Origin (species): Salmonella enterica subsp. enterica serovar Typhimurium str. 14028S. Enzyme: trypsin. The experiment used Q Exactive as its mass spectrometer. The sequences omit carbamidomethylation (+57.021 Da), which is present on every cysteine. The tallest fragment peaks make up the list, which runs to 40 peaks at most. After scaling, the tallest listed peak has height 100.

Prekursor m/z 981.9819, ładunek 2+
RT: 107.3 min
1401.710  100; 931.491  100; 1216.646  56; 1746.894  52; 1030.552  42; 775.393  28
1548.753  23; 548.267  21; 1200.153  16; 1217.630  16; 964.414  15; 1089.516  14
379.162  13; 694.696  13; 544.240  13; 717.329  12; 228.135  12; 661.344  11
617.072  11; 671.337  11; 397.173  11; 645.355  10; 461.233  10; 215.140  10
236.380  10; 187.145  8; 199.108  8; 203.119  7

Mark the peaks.
199.108 = PT internal; 228.135 = NL internal; 397.173 = b4-H2O; 461.233 = y4; 544.240 = b5-H2O; 548.267 = y5; 661.344 = y6; 775.393 = y7; 931.491 = y9; 1030.552 = y10; 1089.516 = b10; 1216.646 = y11; 1401.710 = y13; 1548.753 = y14; 1746.894 = y16

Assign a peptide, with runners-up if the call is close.
ESPTFGQWVGVNLSAENK (prob. 99%)

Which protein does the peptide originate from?
dTDP-4-dehydrorhamnose 3,5-epimerase (rfbC, P26394, Salmonella typhimurium), residues 92 to 109 (not unique: other genes encoding it, 4).

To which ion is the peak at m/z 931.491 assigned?
The identity of the m/z 931.491 peak is y9: the last 9 residues (GVNLSAENK), charge 1+.

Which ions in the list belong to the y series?
y4, y5, y6, y7, y9, y10, y11, y13, y14 and y16.